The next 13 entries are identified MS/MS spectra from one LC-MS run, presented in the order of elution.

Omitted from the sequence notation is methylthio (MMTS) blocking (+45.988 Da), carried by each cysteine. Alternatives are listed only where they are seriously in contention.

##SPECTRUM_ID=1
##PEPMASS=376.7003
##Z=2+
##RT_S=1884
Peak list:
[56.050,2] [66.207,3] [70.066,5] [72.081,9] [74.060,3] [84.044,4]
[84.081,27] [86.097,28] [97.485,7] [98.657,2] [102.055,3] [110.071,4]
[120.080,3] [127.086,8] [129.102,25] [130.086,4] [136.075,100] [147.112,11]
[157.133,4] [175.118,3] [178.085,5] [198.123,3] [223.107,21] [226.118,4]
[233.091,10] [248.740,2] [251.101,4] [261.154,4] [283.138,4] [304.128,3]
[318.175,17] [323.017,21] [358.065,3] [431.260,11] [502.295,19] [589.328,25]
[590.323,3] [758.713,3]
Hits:
  YSAIGNK, 99%
Fragment ions: 84.08 K-NH3 immonium | 86.10 L/I immonium | 129.10 y1-H2O | 130.09 y1-NH3 | 136.08 Y immonium | 147.11 y1 | 223.11 a2 | 233.09 b2-H2O | 251.10 b2 | 261.15 y2 | 304.13 b3-H2O | 318.18 y3 | 431.26 y4 | 502.30 y5 | 589.33 y6

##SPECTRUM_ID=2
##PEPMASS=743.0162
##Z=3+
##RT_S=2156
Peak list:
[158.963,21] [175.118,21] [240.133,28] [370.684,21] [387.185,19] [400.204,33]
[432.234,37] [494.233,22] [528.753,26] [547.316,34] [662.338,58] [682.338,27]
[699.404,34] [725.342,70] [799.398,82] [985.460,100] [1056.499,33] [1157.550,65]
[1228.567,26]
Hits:
  KEEQQNNQATAGEHDASITR, 90%
Fragment ions: 175.12 y1 | 240.13 b2-H2O | 387.19 b3 | 400.20 y7^2 | 528.75 y10^2 | 547.32 y5 | 662.34 y6 | 799.40 y7 | 985.46 y9 | 1056.50 y10 | 1157.55 y11

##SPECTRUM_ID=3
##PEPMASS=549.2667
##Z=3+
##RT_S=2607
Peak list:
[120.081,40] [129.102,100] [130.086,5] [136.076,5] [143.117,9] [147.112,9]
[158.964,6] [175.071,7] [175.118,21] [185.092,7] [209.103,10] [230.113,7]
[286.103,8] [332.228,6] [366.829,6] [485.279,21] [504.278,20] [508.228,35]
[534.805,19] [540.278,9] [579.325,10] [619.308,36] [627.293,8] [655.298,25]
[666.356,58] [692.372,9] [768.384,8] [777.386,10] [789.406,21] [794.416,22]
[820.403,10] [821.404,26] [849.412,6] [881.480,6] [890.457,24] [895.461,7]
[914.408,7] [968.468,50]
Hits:
  HAQGNFTTGIDGDKGK, 99%
Fragment ions: 120.08 F immonium | 129.10 y1-H2O | 130.09 y1-NH3 | 147.11 y1 | 209.10 b2 | 332.23 y3 | 504.28 y5 | 508.23 b5 | 619.31 y6 | 655.30 b6 | 789.41 y8 | 890.46 y9 | 914.41 b9

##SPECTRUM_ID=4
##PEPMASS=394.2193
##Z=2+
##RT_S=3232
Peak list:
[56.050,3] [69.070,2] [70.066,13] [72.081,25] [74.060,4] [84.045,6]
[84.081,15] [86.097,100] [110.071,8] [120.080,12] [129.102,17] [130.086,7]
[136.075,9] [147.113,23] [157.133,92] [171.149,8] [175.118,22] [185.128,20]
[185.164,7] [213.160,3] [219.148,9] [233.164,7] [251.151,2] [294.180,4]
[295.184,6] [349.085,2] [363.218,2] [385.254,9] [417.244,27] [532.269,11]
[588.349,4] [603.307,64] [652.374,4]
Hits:
  AIADLER, 95%
Fragment ions: 84.05 E-H2O immonium | 86.10 L/I immonium | 157.13 a2 | 175.12 y1 | 185.13 b2 | 417.24 y3 | 532.27 y4 | 603.31 y5

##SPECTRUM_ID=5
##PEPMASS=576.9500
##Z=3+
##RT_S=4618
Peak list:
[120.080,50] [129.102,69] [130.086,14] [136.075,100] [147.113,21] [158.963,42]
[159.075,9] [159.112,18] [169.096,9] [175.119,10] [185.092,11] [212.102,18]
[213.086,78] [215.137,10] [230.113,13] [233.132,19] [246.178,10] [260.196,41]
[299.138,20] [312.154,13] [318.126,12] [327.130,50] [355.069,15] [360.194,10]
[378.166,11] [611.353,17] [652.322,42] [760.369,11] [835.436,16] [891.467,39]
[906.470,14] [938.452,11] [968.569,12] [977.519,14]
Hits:
  GGPDVYYAASHVEHVK, 99%
Fragment ions: 129.10 y1-H2O | 130.09 y1-NH3 | 136.08 Y immonium | 147.11 y1 | 212.10 b3 | 230.11 internal AAS | 246.18 y2 | 312.15 internal PDV | 327.13 b4 | 378.17 internal DVY | 611.35 y5 | 652.32 y11^2 | 835.44 y7 | 906.47 y8 | 977.52 y9

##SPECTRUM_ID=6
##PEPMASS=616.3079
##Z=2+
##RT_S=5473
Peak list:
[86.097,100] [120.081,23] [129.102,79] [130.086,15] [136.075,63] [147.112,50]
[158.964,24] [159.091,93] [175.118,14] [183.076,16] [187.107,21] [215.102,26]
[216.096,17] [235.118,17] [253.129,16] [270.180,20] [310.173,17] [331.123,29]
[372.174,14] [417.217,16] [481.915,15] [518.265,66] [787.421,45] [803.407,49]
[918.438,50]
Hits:
  VDVDWVTNQR, 99%
Fragment ions: 159.09 W immonium | 175.12 y1 | 187.11 a2 | 215.10 b2 | 417.22 y3 | 518.27 y4 | 803.41 y6 | 918.44 y7

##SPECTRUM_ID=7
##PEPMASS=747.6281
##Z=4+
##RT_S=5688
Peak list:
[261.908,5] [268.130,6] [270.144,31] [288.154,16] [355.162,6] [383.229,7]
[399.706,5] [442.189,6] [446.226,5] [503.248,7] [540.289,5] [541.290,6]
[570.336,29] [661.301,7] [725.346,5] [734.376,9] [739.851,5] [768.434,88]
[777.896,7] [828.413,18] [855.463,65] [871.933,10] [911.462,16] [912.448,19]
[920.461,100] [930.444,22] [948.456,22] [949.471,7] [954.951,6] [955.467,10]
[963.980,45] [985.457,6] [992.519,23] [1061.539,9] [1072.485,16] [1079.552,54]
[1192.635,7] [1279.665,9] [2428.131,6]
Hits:
  LSSLSASTSNISPSTSSTSISHSPTPANLR, 99%
Fragment ions: 270.14 b3-H2O | 288.15 b3 | 383.23 b4-H2O | 540.29 y10^2 | 541.29 b6-H2O | 570.34 y5 | 734.38 y14^2 | 768.43 y7 | 777.90 y15^2 | 828.41 y16^2 | 855.46 y8 | 871.93 y17^2 | 911.46 y18-H2O^2 | 920.46 y18^2 | 930.44 b10-H2O | 948.46 b10 | 955.47 y19-NH3^2 | 963.98 y19^2 | 992.52 y9 | 1061.54 b11 | 1079.55 y10 | 1192.64 y11 | 1279.67 y12

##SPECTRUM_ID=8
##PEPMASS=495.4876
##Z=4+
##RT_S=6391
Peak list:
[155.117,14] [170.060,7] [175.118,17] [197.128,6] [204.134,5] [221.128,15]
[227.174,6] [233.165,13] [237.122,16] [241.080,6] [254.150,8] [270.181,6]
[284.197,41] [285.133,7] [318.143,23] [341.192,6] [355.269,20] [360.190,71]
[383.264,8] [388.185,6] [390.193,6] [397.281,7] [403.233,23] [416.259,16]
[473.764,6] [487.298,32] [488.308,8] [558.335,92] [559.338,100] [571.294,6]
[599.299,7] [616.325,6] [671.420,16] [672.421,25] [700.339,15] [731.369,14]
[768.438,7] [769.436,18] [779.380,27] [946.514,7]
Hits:
  WRIDEEEEIYQFHGK, 90%
Fragment ions: 204.13 y2 | 341.19 y3 | 390.19 y6^2 | 571.29 b4 | 599.30 y5-NH3 | 616.33 y5 | 700.34 b5 | 779.38 y6

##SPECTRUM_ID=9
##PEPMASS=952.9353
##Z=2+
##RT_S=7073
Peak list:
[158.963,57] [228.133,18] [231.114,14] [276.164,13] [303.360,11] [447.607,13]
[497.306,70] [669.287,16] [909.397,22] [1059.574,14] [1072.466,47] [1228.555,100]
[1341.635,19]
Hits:
  FTEGEIGVYGFANDETR, 90%
Fragment ions: 231.11 b2-H2O | 276.16 y2 | 909.40 y8 | 1072.47 y9 | 1228.56 y11 | 1341.64 y12

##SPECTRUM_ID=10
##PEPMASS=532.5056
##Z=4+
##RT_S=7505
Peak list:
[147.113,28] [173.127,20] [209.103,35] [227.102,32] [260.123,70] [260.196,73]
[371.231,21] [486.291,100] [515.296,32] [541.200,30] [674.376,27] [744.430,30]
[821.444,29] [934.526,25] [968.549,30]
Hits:
  SSHDGGTDDLAHLFSTPEIK, 90%
Fragment ions: 147.11 y1 | 209.10 internal AH | 227.10 internal PE | 260.20 y2 | 371.23 y3-H2O | 486.29 y4 | 541.20 b6 | 674.38 y6 | 821.44 y7 | 934.53 y8

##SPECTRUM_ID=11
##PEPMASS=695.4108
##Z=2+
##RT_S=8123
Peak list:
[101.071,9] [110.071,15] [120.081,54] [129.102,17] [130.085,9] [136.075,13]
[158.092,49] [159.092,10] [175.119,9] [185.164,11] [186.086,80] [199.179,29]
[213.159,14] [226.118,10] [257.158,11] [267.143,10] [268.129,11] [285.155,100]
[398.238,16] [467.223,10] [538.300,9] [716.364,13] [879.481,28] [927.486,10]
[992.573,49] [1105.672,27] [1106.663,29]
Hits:
  NAVILNYQTLLK, 90%
Fragment ions: 101.07 Q immonium | 129.10 y1-H2O | 130.09 y1-NH3 | 136.08 Y immonium | 158.09 a2 | 185.16 internal VI-CO | 186.09 b2 | 213.16 internal VI | 257.16 a3 | 267.14 b3-H2O | 268.13 b3-NH3 | 285.16 b3 | 398.24 b4 | 879.48 y7 | 992.57 y8

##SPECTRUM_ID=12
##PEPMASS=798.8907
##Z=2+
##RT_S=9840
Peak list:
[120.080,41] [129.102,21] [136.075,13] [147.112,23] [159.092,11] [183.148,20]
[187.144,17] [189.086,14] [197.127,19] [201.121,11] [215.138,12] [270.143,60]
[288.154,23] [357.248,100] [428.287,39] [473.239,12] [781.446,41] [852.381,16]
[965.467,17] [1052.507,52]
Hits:
  STVAWSICNEILSK, 90%
Fragment ions: 129.10 y1-H2O | 147.11 y1 | 159.09 W immonium | 189.09 b2 | 270.14 b3-H2O | 288.15 b3 | 965.47 y8 | 1052.51 y9

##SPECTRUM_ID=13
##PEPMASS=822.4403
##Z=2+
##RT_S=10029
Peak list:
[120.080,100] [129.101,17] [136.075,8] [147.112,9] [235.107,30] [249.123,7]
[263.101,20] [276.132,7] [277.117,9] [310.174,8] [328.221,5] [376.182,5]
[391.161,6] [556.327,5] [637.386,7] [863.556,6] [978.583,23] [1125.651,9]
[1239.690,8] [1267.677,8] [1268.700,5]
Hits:
  GAFENFDLLTLLYK, 99%
Fragment ions: 120.08 F immonium | 129.10 y1-H2O | 136.08 Y immonium | 147.11 y1 | 235.11 internal FD-CO | 249.12 internal FE-CO | 263.10 internal FD | 276.13 b3 | 277.12 internal FE | 310.17 y2 | 328.22 internal LLT | 376.18 internal FDL | 391.16 internal FEN | 637.39 y5 | 863.56 y7 | 978.58 y8 | 1125.65 y9 | 1239.69 y10

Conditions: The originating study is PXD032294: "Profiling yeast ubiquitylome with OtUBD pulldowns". The sample originates from Saccharomyces cerevisiae. Recorded for this sample: material: whole cell lysate, affinity pulldown eluate; medium: YPD; time: mid-exponential phase. Peptides were produced with trypsin as the protease. Analysis was carried out on Q Exactive.